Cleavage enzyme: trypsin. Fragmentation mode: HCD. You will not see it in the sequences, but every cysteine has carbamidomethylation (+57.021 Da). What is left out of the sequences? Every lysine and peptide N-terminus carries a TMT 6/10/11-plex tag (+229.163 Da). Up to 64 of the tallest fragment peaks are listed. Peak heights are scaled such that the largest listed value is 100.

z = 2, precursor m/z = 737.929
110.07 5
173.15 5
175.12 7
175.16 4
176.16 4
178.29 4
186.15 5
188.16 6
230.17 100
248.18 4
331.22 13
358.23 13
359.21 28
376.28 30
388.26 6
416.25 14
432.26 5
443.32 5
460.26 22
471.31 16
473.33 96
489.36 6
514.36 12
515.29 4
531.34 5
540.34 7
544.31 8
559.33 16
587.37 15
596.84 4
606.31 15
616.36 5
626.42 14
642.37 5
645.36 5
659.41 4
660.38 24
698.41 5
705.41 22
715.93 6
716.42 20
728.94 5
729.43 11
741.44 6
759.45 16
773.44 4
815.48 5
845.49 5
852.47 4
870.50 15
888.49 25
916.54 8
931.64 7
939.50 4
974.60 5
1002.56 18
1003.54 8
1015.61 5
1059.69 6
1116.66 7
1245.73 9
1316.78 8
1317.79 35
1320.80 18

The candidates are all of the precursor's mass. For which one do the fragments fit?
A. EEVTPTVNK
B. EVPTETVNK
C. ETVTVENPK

Best fit: C

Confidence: 99%
Assigned peaks: tag ion at 230.17, a1 at 331.22, b1 at 359.21, y1 at 376.28, a2 at 432.26, b2 at 460.26, y2 at 473.33, a3 at 531.34, b3 at 559.33, y3 at 587.37, b4-H2O at 642.37, b4 at 660.38, y4-H2O at 698.41, y4 at 716.42, p-NH3++ at 729.43, b5-H2O at 741.44, b5 at 759.45, y5 at 815.48, b6 at 888.49, y6 at 916.54, y7 at 1015.61, y8 at 1116.66